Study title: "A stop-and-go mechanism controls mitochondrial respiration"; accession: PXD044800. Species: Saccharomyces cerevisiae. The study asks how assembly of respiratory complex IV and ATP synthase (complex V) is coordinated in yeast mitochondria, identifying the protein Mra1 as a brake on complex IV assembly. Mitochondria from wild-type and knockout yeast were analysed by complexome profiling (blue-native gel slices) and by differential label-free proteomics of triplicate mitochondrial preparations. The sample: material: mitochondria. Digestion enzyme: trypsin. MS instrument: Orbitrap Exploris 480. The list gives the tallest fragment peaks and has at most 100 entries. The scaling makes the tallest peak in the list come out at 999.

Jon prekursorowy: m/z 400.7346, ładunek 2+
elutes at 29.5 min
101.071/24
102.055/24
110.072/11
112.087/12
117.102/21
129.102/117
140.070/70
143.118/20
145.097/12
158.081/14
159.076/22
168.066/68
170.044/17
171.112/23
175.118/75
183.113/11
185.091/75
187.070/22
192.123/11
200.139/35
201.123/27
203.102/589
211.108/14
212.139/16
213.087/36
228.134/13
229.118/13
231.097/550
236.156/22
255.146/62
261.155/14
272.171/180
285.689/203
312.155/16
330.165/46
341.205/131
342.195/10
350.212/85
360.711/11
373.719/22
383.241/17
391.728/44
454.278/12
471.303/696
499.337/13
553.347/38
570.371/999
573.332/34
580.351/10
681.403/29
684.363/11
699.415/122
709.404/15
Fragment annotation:
mz,ion
175.12,y1 +R
272.17,y2 +P
471.30,y4 +AK
236.16,y4++
570.37,y5 +V
285.69,y5++
699.42,y6 +E
350.21,y6++
231.10,b2 +TE
330.17,b3 +V
255.15,y2-NH3
383.24,y3-NH3
454.28,y4-NH3
553.35,y5-NH3
681.40,y6-H2O
341.21,y6-H2O++
213.09,b2-H2O
312.16,b3-H2O
203.10,a2
391.73,prec-H2O++
143.12,VA-CO internal
171.11,VA internal
200.14,AK internal
201.12,EV-CO internal
211.11,EV-H2O internal
229.12,EV internal
102.06,imm. E
112.09,imm. R-NH3
Peptide call: TEVAKPR
Match probability: 98%
Other candidates: none
Formula: C34H61N11O11
Theoretical neutral mass: 799.4552 Da
Mass error: -0.7 ppm
Cleavages seen: 5 of 6
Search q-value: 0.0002
Peptide ends: one end was not made by the enzyme
Residues the ladder does not order: A4-K5